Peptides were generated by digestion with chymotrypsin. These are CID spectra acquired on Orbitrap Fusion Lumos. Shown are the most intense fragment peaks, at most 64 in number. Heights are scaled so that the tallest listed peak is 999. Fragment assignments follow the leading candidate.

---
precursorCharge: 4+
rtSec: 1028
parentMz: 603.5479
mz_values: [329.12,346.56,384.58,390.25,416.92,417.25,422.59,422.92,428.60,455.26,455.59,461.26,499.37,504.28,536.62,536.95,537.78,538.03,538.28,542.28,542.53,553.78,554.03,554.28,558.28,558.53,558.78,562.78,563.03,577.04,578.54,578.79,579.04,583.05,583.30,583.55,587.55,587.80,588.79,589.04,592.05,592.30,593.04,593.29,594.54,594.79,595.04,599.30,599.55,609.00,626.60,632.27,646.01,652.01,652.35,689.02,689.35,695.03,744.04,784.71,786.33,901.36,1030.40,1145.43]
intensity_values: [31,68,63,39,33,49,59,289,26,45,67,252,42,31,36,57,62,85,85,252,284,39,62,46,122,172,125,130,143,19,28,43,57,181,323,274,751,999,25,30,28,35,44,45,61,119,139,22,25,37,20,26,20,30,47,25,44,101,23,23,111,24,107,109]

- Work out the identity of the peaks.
  y2	329.12
y6	786.33
y7	901.36
y8	1030.40
y9	1145.43
b8+++	346.56
b9+++	384.58
b10+++	422.92
b11+++	461.26
b12+++	504.28
b15+++	609.00
b16+++	652.01
b17+++	695.03
b18+++	744.04
precursor-CH4SO++++	587.55
precursor-NH3++++	599.30
precursor-CH4SO++++ M+1	587.80
precursor-NH3++++ M+1	599.55
b16+++ M+1	652.35

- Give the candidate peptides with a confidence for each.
  1. RIVISRRRNDDEDAKEEM(+15.99)Y - 99%

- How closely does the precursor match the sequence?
  Against the calculated m/z of 603.5488, the error is -1.4 ppm.

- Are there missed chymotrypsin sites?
  Missed sites: 0.

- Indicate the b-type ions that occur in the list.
  b8, b9, b10, b11, b12, b15, b16, b17 and b18.